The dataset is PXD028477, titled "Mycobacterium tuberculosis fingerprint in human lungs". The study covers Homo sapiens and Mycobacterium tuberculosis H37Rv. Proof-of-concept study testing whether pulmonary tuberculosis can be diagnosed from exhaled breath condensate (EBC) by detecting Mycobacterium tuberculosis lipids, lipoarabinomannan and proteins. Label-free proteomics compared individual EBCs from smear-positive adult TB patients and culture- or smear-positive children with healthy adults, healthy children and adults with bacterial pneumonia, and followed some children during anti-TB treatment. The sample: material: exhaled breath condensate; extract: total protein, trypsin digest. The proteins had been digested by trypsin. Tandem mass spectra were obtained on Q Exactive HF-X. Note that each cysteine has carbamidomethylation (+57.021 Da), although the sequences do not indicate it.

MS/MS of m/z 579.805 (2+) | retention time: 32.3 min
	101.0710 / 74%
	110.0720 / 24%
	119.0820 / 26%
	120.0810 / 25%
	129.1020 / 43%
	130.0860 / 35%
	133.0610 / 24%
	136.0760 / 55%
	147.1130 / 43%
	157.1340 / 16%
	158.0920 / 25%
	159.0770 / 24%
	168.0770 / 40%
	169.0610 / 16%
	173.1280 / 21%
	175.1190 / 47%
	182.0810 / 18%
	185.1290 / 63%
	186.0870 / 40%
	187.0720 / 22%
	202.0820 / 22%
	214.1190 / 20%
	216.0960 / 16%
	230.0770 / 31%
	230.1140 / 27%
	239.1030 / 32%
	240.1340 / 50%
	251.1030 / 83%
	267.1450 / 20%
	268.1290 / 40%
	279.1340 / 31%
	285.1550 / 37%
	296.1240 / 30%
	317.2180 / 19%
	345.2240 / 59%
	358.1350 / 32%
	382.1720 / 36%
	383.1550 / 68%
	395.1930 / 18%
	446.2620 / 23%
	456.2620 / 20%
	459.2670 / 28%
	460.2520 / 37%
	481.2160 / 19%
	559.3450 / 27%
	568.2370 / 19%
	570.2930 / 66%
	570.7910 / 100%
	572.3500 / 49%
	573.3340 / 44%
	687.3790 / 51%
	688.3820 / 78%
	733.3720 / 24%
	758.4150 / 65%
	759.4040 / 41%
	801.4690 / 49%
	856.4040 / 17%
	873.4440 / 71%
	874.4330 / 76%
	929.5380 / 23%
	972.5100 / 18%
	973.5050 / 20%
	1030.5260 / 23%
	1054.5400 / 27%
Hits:
1. NDQLEIEAVK (prob. 99%)
Calculated mass: 1157.5928 Da
Source protein: Probable acyl-CoA dehydrogenase FadE6 (fadE6, P95228)
Protein positions: 169-178
Taxon: Mycobacterium tuberculosis
Stretches of unproven order: N1-D2, A8-V9
Annotation:
- 147.1130: y1
- 317.2180: y3
- 446.2620: y4
- 559.3450: y5
- 688.3820: y6
- 801.4690: y7
- 929.5380: y8
- 230.0770: b2
- 358.1350: b3
- 129.1020: y1-H2O
- 130.0860: y1-NH3
- 456.2620: y8-H2O^2
- 202.0820: a2
- 570.7910: prec-H2O^2
- 101.0710: immonium Q
Likely interfering peptide: QGVDADINGLR, charge 2, m/z 579.30; its peaks: y1 175.1190, b2 186.0870, b3 285.1550, y3 345.2240, y4 459.2670, y5 572.3500, y6 687.3790, y7 758.4150, y8 873.4440, y9 972.5100